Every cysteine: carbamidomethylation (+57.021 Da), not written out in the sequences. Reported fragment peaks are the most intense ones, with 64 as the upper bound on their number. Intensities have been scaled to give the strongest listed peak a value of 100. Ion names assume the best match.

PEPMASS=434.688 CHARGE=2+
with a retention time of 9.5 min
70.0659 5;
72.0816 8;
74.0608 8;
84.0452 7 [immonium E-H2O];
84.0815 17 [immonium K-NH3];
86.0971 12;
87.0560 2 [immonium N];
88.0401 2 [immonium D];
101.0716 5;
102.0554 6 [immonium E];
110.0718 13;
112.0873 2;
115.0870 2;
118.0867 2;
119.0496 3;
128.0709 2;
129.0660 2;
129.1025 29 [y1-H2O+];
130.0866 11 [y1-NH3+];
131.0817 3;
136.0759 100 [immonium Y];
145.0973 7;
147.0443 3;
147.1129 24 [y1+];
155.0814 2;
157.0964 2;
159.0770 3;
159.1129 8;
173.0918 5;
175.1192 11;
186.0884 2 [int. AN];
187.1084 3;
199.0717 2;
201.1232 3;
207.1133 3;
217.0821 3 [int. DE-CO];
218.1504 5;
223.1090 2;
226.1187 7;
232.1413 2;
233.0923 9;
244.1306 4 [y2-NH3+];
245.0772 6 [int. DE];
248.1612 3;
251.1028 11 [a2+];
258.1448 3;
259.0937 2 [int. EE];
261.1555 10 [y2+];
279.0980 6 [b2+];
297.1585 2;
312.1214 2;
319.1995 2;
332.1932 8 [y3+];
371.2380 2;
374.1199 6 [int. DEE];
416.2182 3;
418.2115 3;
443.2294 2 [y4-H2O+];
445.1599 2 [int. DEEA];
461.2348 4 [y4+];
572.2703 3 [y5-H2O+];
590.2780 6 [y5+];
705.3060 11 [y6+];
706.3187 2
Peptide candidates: {"YDEEANK": "99%"}
PTMs: none | Molecular formula: C36H53N9O16 | Theoretical neutral mass: 867.3610 Da | Intensity explained: 63% | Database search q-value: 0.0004 | Species: Caenorhabditis elegans

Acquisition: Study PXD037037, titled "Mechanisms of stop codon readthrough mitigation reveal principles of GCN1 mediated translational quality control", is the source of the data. Species in the dataset: Caenorhabditis elegans and Homo sapiens. Proteolytic enzyme: trypsin. Mass spectrometer Q Exactive HF, fragmentation HCD.